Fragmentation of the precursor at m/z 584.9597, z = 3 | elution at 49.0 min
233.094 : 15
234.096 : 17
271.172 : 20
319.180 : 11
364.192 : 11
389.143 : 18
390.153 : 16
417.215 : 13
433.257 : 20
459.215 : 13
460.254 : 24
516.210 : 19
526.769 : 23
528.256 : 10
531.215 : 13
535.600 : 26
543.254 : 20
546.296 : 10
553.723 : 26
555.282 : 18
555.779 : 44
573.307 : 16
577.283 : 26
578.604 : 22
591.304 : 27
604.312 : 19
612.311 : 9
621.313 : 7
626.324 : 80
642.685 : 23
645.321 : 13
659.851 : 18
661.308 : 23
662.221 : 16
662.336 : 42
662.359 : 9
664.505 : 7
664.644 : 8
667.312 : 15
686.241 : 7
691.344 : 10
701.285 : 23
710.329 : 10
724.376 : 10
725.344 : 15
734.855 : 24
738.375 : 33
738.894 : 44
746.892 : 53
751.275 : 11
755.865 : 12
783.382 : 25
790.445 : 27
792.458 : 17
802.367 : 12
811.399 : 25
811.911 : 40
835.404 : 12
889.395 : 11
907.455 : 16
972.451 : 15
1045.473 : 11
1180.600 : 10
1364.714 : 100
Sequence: MEQLAAGFDKTESGLR (high)
Share of listed intensity explained: 37%
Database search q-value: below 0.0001
Protein: Peptidyl-prolyl cis-trans isomerase (BKM63_12020, A0A1J7BRG0)
Species: Flavobacterium johnsoniae
Stretches of unproven order: F8-D9, T11-E12, S13-R16
Fragment matches: {"1364.714": "y13", "626.324": "y12++", "746.892": "y14++", "662.336": "y6", "738.375": "y14-NH3++", "790.445": "y7", "811.399": "y15++", "661.308": "b12++", "526.769": "y9++", "271.172": "y2-NH3", "389.143": "b3", "555.282": "y10++", "233.094": "a2", "645.321": "y6-NH3", "1180.600": "y11"}

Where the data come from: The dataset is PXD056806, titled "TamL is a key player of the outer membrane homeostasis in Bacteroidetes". Sample from Flavobacterium johnsoniae. Conditions of this sample: medium: CYE medium. Proteins were cut into peptides with trypsin. Recorded on timsTOF Pro.